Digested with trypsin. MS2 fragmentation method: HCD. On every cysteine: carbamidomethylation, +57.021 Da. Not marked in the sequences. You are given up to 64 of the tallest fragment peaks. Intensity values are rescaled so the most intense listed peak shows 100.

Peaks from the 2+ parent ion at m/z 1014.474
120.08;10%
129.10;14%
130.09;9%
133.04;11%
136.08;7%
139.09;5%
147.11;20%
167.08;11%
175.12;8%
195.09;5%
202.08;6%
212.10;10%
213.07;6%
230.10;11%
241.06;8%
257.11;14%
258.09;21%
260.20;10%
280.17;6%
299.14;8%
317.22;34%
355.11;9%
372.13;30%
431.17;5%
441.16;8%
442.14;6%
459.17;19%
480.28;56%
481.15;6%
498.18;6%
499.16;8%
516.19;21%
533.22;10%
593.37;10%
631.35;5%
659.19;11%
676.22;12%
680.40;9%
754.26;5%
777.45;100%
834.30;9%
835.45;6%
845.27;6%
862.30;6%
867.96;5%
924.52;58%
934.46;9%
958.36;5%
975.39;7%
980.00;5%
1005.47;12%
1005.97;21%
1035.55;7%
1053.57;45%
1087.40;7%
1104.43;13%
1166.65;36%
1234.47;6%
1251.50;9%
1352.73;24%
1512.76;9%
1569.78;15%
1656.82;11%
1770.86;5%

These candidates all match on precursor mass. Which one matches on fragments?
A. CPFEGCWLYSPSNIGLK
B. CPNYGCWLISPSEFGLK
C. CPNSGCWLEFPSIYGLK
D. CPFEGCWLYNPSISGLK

Option C: CPNSGCWLEFPSIYGLK.

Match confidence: 0.99
Fragment annotation:
m/z 777.45: y7
m/z 924.52: y8
m/z 480.28: y4
m/z 1053.57: y9
m/z 1166.65: y10
m/z 317.22: y3
m/z 372.13: b3
m/z 1352.73: y11
m/z 1005.97: precursor-NH3++
m/z 258.09: b2
m/z 516.19: b5
m/z 147.11: y1
m/z 459.17: b4
m/z 1569.78: y13
m/z 129.10: y1-H2O
m/z 1104.43: b9
m/z 676.22: b6
m/z 1005.47: precursor-H2O++
m/z 230.10: a2
m/z 133.04: a1
m/z 1656.82: y14
m/z 659.19: b6-NH3
m/z 120.08: Imm-F
m/z 260.20: y2
m/z 593.37: y5
m/z 212.10: PN internal
m/z 130.09: y1-NH3
m/z 355.11: b3-NH3
m/z 1251.50: b10
m/z 1512.76: y12
m/z 834.30: a7
m/z 680.40: y6
m/z 934.46: y16++
m/z 499.16: b5-NH3
m/z 441.16: b4-H2O
m/z 299.14: PNS internal
m/z 136.08: Imm-Y
m/z 1087.40: b9-NH3
m/z 975.39: b8
m/z 1035.55: y9-H2O
m/z 498.18: b5-H2O
m/z 862.30: b7
m/z 442.14: b4-NH3
m/z 1234.47: b10-NH3
m/z 845.27: b7-NH3
m/z 202.08: NS internal
m/z 958.36: b8-NH3
m/z 431.17: a4
m/z 631.35: PSIYGL internal
m/z 1770.86: y15